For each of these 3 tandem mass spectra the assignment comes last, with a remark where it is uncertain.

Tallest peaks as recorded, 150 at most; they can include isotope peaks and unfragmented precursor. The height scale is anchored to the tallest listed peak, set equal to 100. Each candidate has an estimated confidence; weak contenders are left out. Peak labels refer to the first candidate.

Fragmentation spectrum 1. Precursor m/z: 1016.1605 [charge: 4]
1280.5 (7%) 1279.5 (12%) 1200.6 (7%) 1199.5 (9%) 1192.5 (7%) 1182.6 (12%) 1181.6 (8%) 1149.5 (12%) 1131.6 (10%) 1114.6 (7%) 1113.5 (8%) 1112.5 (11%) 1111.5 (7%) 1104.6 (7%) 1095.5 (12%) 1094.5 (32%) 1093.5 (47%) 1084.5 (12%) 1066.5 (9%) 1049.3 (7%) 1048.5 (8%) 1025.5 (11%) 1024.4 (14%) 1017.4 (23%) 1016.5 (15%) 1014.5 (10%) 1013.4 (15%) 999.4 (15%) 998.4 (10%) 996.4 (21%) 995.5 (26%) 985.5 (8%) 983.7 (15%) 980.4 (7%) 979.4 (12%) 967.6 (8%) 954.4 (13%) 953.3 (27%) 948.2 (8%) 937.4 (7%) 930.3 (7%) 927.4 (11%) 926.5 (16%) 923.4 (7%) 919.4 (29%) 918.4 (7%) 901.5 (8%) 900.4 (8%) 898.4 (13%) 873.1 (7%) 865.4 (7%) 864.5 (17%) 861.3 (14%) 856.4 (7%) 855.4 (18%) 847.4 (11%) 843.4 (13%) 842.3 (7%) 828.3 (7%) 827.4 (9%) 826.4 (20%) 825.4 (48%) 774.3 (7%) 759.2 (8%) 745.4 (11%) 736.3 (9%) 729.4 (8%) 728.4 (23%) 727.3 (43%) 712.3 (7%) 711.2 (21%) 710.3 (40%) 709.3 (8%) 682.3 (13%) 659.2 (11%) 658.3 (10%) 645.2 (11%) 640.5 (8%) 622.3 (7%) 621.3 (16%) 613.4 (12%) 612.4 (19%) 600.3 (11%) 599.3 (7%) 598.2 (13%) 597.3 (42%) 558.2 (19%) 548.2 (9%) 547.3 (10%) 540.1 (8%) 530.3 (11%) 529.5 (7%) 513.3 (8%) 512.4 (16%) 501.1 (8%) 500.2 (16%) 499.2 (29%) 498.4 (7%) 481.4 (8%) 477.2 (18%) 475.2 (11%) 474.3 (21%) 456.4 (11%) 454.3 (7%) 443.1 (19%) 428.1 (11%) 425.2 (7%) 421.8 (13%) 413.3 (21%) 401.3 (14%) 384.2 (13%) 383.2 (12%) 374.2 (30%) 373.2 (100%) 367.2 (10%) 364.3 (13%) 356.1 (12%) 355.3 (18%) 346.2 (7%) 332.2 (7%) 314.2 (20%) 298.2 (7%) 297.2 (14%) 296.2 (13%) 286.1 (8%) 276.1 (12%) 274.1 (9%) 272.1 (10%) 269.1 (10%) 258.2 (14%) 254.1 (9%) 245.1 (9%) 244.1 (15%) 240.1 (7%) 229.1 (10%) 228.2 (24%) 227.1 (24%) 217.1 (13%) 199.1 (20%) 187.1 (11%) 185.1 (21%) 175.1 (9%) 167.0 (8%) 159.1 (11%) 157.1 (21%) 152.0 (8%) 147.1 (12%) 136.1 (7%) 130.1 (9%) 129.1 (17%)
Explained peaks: y1 at 147.1 | y2 at 276.1 | y3 at 373.2 | y4 at 474.3 | y5 at 621.3 | y6 at 736.3 | y7 at 864.5 | y8 at 979.4 | y9 at 1066.5 | y19²⁺ at 1104.6 | b5 at 597.3 | b6 at 710.3 | b7 at 825.4 | b7²⁺ at 413.3 | b8 at 953.3 | b8²⁺ at 477.2 | b9 at 1024.4 | b10 at 1111.5 | y2-H2O at 258.2 | y7-NH3 at 847.4 | y9-H2O at 1048.5 | y10-H2O at 1149.5 | b4-H3PO4 at 384.2 | b5-H3PO4 at 499.2 | b6-H3PO4 at 612.4 | b7-H3PO4 at 727.3 | b7-H3PO4²⁺ at 364.3 | b8-H3PO4 at 855.4 | b9-H3PO4 at 926.5 | b10-H2O at 1093.5 | b11-H3PO4 at 1112.5 | b11-H2O at 1192.5 | b12-H2O at 1279.5 | b12-H3PO4²⁺ at 600.3 | a3 at 367.2 | a1 or y1-H2O at 129.1 | y3 isotope at 374.2 | b5 isotope at 598.2 | y5 isotope at 622.3 | b6 isotope at 711.2 | b7-H3PO4 isotope at 728.4 | b7 isotope at 826.4 | b8-H3PO4 isotope at 856.4 | y7 isotope at 865.4 | b9-H3PO4 isotope at 927.4 | b8 isotope at 954.4 | y8 isotope at 980.4 | b9 isotope at 1025.5 | b10-H2O isotope at 1094.5 | b11-H3PO4 isotope at 1113.5
Call: RAS(+79.97)SDLDQASVSPSEEDSES(+79.97)PSESEKTSDQDFTPEK
Confidence in the match: 25%
Could also be: RAS(+79.97)SDLDQASVSPSEEDSESPSES(+79.97)EKTSDQDFTPEK 10%; RAS(+79.97)SDLDQASVSPSEEDSESPS(+79.97)ESEKTSDQDFTPEK 10%; RASS(+79.97)DLDQASVSPSEEDSES(+79.97)PSESEKTSDQDFTPEK 10%
Too few site-determining ions to place the modification firmly.

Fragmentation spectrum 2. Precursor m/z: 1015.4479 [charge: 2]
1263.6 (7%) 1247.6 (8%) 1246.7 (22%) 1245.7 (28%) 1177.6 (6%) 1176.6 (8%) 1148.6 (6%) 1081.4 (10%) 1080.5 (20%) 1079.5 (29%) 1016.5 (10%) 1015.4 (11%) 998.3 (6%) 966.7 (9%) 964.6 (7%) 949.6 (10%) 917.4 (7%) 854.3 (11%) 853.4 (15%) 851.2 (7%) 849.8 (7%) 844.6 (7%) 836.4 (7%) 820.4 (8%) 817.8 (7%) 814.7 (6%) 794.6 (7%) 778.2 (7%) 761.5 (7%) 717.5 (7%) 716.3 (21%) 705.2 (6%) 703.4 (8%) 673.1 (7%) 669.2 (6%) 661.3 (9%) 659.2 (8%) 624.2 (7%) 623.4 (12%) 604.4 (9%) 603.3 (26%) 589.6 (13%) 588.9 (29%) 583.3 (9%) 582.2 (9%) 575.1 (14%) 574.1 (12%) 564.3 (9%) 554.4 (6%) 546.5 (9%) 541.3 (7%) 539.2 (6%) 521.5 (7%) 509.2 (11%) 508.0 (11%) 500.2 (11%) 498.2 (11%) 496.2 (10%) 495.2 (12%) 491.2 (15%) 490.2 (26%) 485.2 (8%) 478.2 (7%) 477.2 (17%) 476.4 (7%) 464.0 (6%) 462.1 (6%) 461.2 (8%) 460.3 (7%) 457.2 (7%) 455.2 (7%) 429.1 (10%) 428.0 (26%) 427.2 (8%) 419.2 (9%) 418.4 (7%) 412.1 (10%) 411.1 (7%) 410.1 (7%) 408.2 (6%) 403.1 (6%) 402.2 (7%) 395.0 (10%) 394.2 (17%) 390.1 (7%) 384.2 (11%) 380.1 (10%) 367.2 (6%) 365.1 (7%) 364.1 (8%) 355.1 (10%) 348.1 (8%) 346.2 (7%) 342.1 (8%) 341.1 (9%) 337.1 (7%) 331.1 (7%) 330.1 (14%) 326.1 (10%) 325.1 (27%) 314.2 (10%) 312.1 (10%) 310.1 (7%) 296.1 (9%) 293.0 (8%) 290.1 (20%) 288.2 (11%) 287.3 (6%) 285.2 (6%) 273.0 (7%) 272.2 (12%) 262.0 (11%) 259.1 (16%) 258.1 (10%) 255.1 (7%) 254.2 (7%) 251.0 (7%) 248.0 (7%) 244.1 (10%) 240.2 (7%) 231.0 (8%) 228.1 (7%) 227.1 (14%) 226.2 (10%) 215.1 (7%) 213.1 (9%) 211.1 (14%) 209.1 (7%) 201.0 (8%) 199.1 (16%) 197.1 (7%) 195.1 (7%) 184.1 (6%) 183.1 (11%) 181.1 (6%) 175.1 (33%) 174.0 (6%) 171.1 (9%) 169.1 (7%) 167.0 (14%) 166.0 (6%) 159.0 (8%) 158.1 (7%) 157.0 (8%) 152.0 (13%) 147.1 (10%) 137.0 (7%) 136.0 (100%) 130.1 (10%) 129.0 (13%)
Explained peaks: y1 at 175.1 | y2 at 290.1 | y3 at 419.2 | y4 at 490.2 | y5 at 603.3 | y6 at 716.3 | y9 at 1079.5 | b2 at 211.1 | b3 at 325.1 | b4 at 412.1 | y1-H2O at 157.0 | y2-H2O at 272.2 | y3-NH3 at 402.2 | y7-NH3 at 836.4 | y10-H3PO4 at 1148.6 | y11-H3PO4 at 1245.7 | b4-H2O at 394.2 | b5-H2O at 495.2 | b6-H2O at 582.2 | b7-H2O at 669.2 | a2 at 183.1 | a4 at 384.2 | a5 at 485.2 | a7 at 659.2 | y7 or b9-H3PO4 at 853.4 | precursor-H3PO4²⁺ at 966.7 | y5 isotope at 604.4 | y6 isotope at 717.5 | y9 isotope at 1080.5 | y11-H3PO4 isotope at 1246.7
Call: (-17.03)-QVNSTSSPS(+79.97)PEHLLAEDR
Confidence in the match: 90%
Mods: cyclisation to pyroglutamate on the N-terminus and phosphorylation on S9
Explained intensity: 28%
Order taken from the database: Q1-V2, T5-S9, P10-H12

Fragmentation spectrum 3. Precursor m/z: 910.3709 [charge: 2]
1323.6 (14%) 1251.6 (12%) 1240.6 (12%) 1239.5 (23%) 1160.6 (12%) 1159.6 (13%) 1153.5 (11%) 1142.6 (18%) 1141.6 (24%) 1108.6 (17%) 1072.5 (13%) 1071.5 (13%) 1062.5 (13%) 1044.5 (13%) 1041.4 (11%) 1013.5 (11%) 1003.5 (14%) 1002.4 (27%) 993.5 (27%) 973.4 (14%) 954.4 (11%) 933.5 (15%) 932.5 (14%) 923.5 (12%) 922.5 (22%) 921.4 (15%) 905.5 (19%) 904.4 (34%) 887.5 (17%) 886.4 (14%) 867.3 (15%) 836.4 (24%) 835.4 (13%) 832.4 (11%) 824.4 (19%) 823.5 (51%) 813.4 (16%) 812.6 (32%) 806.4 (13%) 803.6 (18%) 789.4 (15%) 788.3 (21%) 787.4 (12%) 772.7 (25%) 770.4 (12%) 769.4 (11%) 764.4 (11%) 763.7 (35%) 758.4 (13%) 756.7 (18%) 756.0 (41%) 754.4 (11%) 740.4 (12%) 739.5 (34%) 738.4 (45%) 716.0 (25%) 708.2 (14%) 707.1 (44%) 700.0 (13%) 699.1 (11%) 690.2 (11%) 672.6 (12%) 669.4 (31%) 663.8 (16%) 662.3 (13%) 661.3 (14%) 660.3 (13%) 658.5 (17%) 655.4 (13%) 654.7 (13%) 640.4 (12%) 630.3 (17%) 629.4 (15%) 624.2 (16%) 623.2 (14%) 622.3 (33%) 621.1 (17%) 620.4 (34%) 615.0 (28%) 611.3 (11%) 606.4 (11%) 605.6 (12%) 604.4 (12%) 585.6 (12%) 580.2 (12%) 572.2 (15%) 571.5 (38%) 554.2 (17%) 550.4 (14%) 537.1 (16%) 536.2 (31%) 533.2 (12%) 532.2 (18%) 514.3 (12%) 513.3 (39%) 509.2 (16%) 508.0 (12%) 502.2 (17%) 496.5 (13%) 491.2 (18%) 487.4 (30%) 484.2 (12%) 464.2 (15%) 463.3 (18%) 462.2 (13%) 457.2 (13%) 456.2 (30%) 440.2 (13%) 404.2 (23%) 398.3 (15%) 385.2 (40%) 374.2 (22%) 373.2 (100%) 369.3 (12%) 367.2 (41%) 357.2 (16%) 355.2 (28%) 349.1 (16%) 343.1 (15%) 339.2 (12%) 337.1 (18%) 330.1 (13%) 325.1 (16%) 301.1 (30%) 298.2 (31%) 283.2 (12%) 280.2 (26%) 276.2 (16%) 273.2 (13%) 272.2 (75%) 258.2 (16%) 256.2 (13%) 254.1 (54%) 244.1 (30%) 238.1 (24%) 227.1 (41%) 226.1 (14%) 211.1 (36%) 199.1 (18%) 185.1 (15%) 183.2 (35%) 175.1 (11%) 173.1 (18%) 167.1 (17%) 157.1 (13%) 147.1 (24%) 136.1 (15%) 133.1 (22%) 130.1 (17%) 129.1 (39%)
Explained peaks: y1 at 147.1 | y2 at 276.2 | y3 at 373.2 | y4 at 554.2 | y5 at 611.3 | y7 at 836.4 | b2 at 211.1 | b3 at 298.2 | b4 at 385.2 | y1-H2O at 129.1 | y2-H2O at 258.2 | y3-H2O at 355.2 | y4-H3PO4 at 456.2 | y5-H3PO4 at 513.3 | y7-H3PO4 at 738.4 | y9-H3PO4 at 1002.4 | y12-H3PO4²⁺ at 669.4 | b3-H2O at 280.2 | b4-H2O at 367.2 | b7-H3PO4 at 622.3 | b9-H3PO4 at 886.4 | a2 at 183.2 | a4 at 357.2 | y3 isotope at 374.2 | y5-H3PO4 isotope at 514.3 | b7-H3PO4 isotope at 623.2
Call: LPSSPAS(+79.97)PS(+79.97)PKGT(+79.97)PEK
Confidence in the match: 75%
Could also be: LPSS(+79.97)PASPS(+79.97)PKGT(+79.97)PEK 20%
Too few site-determining ions to place the modification firmly.

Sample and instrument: Sample: Mus musculus. Source instrument: Orbitrap Fusion Lumos. Expect fragment mass errors of up to 0.5 m/z.